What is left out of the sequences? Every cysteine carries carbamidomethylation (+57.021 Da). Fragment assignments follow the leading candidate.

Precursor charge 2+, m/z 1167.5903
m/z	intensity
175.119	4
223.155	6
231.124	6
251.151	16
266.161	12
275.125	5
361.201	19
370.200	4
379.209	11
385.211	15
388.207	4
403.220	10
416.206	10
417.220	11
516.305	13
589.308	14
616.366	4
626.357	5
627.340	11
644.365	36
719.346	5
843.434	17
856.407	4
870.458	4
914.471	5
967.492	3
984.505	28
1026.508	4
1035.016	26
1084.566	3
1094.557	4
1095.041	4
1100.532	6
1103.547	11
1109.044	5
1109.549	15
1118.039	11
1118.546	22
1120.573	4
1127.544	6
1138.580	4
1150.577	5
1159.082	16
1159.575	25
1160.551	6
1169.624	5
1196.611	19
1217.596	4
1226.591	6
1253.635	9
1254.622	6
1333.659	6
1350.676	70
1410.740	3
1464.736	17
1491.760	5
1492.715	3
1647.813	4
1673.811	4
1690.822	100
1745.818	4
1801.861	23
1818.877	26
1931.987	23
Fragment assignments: 175.119: y1 +R, 417.220: y3 +QN, 843.434: y7, 914.471: y8 +A, 1196.611: y12, 1253.635: y13 +G, 1350.676: y14 +P, 1464.736: y15 +N, 1690.822: y17 +PE, 1818.877: y18 +Q, 1931.987: y19 +L, 1035.016: y20 2+ +H, 1103.547: y21 2+ +H, 266.161: b2 +KH, 403.220: b3 +H, 516.305: b4 +L, 644.365: b5 +Q, 870.458: b7 +PE, 984.505: b8 +N, 1138.580: b10 +PG, 1491.760: b15, 1333.659: y14-NH3, 1673.811: y17-NH3, 1801.861: y18-NH3, 1026.508: y20-NH3 2+, 1094.557: y21-H2O 2+, 1095.041: y21-NH3 2+, 385.211: b3-H2O, 626.357: b5-H2O, 627.340: b5-NH3, 967.492: b8-NH3, 1120.573: b10-H2O, 616.366: a5, 1159.082: prec-NH3 2+, 223.155: internal HL-CO, 251.151: internal HL, 275.125: internal HH, 379.209: internal HLQ, 1159.575: prec-NH3 2+ 13C
Rank 1: KHHLQPENPGPGGAAPSLEQNR
Confidence: 99%
Modifications: none
Calculated mass: 2333.1625 Da
Mass error: +1.5 ppm
Intensity explained: 78%
Source protein: Ribosomal RNA processing protein 1 homolog B (RRP1B, Q14684)
Location: 406-427
Neutral mass: 2333.166 Da

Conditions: Source species: Homo sapiens. Sample details: material: cultured colon cancer cells; method: Q Exactive LC-MS/MS. Peptides were generated by digestion with trypsin. For these spectra the fragmentation method was HCD.